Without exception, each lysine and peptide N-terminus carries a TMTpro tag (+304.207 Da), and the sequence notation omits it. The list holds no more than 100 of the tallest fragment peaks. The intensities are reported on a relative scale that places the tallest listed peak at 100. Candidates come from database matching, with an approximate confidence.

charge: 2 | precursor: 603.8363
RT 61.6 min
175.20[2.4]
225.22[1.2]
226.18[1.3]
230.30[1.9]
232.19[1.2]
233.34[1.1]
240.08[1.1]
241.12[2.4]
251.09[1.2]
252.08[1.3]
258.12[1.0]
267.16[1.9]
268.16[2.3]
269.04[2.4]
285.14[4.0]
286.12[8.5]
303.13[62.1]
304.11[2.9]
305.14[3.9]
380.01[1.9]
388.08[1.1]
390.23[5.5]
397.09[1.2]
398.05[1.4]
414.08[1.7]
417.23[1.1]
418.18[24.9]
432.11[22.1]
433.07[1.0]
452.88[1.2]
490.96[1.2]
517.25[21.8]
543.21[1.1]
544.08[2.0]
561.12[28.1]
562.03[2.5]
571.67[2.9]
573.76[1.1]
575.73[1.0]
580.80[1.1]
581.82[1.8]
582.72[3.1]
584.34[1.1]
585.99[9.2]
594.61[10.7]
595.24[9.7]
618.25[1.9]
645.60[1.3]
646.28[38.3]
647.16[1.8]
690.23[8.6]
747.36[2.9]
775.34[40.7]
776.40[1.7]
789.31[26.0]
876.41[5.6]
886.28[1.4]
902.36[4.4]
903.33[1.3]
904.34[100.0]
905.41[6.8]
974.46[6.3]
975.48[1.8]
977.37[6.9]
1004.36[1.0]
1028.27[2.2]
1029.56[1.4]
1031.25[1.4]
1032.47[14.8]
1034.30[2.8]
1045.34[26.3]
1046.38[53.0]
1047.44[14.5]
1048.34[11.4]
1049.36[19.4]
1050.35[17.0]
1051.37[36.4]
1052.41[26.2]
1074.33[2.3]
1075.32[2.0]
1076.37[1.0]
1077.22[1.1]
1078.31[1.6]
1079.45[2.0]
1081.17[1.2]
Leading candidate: LVEEEQR
Estimated probability: 99%
Calculated mass: 1205.6577 Da | Explained intensity: 58% | Measured neutral mass: 1205.658 Da | Termini: one end was not made by the enzyme | Order not fixed by the main ion series: none
Marked peaks: y(1)+ at 175.20, y(2)+ at 303.13, y(3)+ at 432.11, y(4)+ at 561.12, y(5)+ at 690.23, y(6)+ at 789.31, b(1)+ at 418.18, b(2)+ at 517.25, b(3)+ at 646.28, b(4)+ at 775.34, b(5)+ at 904.34, b(6)+ at 1032.47, y(2)-H2O+ at 285.14, y(2)-NH3+ at 286.12, y(4)-NH3+ at 544.08, a(1)+ at 390.23, a(4)+ at 747.36, a(5)+ at 876.41, precursor-H2O++ at 594.61, y(3)+ isotope at 433.07, y(4)+ isotope at 562.03, b(3)+ isotope at 647.16, b(4)+ isotope at 776.40, b(5)+ isotope at 905.41

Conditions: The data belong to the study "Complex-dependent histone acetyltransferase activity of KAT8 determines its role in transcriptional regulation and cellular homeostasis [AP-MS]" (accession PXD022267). The sample comes from Homo sapiens. Sample conditions: strain: THP-1; material: cells, anti-FLAG immunoprecipitate; treatment: anti-FLAG pull-down; mixed bait: parental, FLAG-KANSL2, FLAG-KANSL3, FLAG-KAT8. Proteins were subjected to digestion with trypsin. The mass spectrometer used was Orbitrap Fusion Lumos, with CID as the fragmentation method. Low-resolution MS/MS; allow 0.5 m/z on fragment masses.